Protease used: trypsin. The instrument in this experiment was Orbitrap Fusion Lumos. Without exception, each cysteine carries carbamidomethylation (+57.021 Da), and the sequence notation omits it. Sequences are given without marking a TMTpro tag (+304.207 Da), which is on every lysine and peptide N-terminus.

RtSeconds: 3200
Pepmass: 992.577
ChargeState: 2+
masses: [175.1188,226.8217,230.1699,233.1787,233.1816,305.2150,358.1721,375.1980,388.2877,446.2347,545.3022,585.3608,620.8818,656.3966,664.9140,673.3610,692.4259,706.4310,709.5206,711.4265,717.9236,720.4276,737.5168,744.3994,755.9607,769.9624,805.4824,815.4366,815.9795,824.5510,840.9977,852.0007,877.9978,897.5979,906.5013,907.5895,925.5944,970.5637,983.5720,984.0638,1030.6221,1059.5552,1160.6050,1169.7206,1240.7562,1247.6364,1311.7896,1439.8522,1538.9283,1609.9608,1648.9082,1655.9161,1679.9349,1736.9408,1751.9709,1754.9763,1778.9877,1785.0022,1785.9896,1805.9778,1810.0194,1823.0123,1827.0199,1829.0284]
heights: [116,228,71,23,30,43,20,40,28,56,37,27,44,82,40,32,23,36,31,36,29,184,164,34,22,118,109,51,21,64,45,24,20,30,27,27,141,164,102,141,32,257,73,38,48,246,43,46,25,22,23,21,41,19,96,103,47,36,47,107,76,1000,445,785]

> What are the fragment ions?
| m/z | ion |
|---|---|
| 1059.5552 | y10 |
| 1247.6364 | y12 |
| 720.4276 | b8++ |
| 737.5168 | b1 |
| 984.0638 | parent-NH3++ |
| 925.5944 | b3 |
| 769.9624 | b9++ |
| 175.1188 | y1 |
| 805.4824 | b10++ |
| 983.5720 | parent-H2O++ |
| 656.3966 | b7++ |
| 1810.0194 | b12 |
| 1160.6050 | y11 |
| 824.5510 | b2 |
| 446.2347 | y4 |
| 815.4366 | y8 |
| 1240.7562 | b6 |
| 1439.8522 | b8 |
| 840.9977 | b11++ |
| 620.8818 | b6++ |
| 305.2150 | cleaved tag |
| 1311.7896 | b7 |
| 375.1980 | y3 |
| 1169.7206 | b5 |
| 545.3022 | y5 |
| 711.4265 | b8-H2O++ |
| 744.3994 | y7 |
| 673.3610 | y6 |
| 709.5206 | a1 |
| 897.5979 | a3 |
| 907.5895 | b3-H2O |
| 1538.9283 | b9 |
| 1609.9608 | b10 |
| 358.1721 | y3-NH3 |

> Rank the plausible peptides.
  KSTPFAAQVAAER: almost certain, 99%

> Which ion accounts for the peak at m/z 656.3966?
m/z 656.3966 is identified as b7++, representing the first 7 residues (KSTPFAA), charge 2+.

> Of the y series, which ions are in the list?
y1, y3, y4, y5, y6, y7, y8, y10, y11 and y12.

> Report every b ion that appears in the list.
b1, b2, b3, b5, b6, b7, b8, b9, b10, b11 and b12.

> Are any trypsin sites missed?
1 found, after K1.